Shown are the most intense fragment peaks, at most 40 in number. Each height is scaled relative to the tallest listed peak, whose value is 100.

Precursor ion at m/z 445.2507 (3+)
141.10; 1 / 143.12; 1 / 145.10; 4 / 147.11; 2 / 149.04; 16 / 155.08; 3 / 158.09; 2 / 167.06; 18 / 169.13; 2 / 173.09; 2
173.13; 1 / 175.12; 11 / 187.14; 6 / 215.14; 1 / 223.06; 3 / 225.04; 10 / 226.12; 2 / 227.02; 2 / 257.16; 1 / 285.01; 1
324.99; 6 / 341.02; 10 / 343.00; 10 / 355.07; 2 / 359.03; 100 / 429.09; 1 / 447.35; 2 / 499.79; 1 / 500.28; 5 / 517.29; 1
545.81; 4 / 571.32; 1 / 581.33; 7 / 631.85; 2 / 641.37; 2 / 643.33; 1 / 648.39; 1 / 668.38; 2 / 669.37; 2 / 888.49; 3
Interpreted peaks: 175.12: y1 +R; 648.39: y5; 517.29: y8^2 +QTR; 545.81: y9^2 +G; 581.33: y10^2 +A; 631.85: y11^2 +T; 173.09: b2 +AT; 158.09: y1-NH3; 257.16: y2-NH3; 888.49: y7-NH3; 155.08: b2-H2O; 226.12: b3-H2O; 145.10: a2
Proposed sequence: ATAGQTRNFLVR
Reliability: almost certain
Molecular formula: C57H96N20O17; Precursor mass error: +3.0 ppm; Intensity explained: 17%; Bond coverage: 6 of 11; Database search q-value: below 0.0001; Species: Equus caballus; Measured neutral mass: 1332.730 Da; Residues whose order the peaks leave open: Q5-R7, N8-V11

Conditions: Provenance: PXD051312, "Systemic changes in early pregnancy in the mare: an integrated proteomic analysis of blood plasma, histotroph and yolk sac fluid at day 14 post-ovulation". The sample is from Equus caballus. The protein sample was treated with trypsin for digestion. Tandem mass spectra were obtained by HCD.